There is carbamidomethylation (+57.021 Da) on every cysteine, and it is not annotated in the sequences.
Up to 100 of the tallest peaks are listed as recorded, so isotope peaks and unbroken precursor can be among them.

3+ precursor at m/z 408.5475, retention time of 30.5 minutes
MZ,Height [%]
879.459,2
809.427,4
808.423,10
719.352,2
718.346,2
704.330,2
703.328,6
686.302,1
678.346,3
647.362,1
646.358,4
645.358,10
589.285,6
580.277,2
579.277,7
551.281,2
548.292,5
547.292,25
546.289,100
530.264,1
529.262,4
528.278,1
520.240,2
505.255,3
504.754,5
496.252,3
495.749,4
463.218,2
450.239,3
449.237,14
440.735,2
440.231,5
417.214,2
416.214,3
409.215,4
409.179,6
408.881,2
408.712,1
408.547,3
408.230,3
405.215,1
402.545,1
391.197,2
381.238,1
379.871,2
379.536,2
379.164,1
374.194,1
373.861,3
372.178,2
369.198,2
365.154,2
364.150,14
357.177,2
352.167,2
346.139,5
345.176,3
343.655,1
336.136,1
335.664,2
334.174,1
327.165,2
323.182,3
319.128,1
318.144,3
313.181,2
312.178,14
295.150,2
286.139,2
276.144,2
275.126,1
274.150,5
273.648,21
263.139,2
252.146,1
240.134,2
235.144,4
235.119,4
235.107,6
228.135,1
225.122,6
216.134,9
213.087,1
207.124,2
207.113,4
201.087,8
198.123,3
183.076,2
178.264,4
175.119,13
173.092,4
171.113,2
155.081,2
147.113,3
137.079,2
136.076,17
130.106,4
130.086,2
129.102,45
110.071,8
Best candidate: SKEAYVPHHR
Estimated confidence: secure, 98%
Modifications: none
Monoisotopic mass: 1222.6207 Da
Precursor error: -0.0 ppm
Intensity explained: 75%
Cleavages seen: 9 of 9
Taxon: Saccharomyces cerevisiae
Observed mass: 1222.621 Da
Peak identities: 110.071 -> immonium H; 136.076 -> immonium Y; 137.079 -> immonium Y isotope; 173.092 -> b3++; 175.119 -> y1+; 183.076 -> EA-H2O internal; 198.123 -> b2-H2O+; 201.087 -> EA internal; 207.113 -> AY-CO internal; 207.124 -> PH-CO internal; 216.134 -> b2+; 225.122 -> y3++; 235.107 -> AY internal; 235.119 -> PH internal; 235.144 -> YV-CO internal; 263.139 -> YV internal; 273.648 -> y4++; 274.150 -> y4++ isotope; 275.126 -> HH internal; 295.150 -> y2-NH3+; 312.178 -> y2+; 313.181 -> y2+ isotope; 323.182 -> y5++; 327.165 -> b3-H2O+; 334.174 -> AYV internal; 345.176 -> b3+; 346.139 -> EAY-H2O internal; 364.150 -> EAY internal; 365.154 -> EAY internal isotope; 372.178 -> PHH internal; 379.536 -> y9+++; 379.871 -> y9+++ isotope; 402.545 -> p-H2O+++; 408.547 -> p+++; 408.881 -> p+++ isotope; 416.214 -> b4+; 440.231 -> y7++; 440.735 -> y7++ isotope; 449.237 -> y3+; 450.239 -> y3+ isotope; 463.218 -> EAYV internal; 495.749 -> y8-H2O++; 496.252 -> y8-H2O++ isotope; 504.754 -> y8++; 505.255 -> y8++ isotope; 528.278 -> y4-H2O+; 529.262 -> y4-NH3+; 530.264 -> y4-NH3+ isotope; 546.289 -> y4+; 547.292 -> y4+ isotope; 548.292 -> y4+ 2nd isotope; 551.281 -> a5+; 579.277 -> b5+; 580.277 -> b5+ isotope; 645.358 -> y5+; 646.358 -> y5+ isotope; 647.362 -> y5+ 2nd isotope; 678.346 -> b6+; 808.423 -> y6+; 809.427 -> y6+ isotope; 879.459 -> y7+

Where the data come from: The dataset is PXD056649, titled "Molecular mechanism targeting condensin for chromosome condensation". Species of origin: Saccharomyces cerevisiae. The sample: material: recombinant full-length Sgo1 with condensin holo-complex; treatment: BS3 crosslinking; extract: gel band, GluC then trypsin digest. The digest was prepared with trypsin. Instrument used: Orbitrap Fusion Lumos.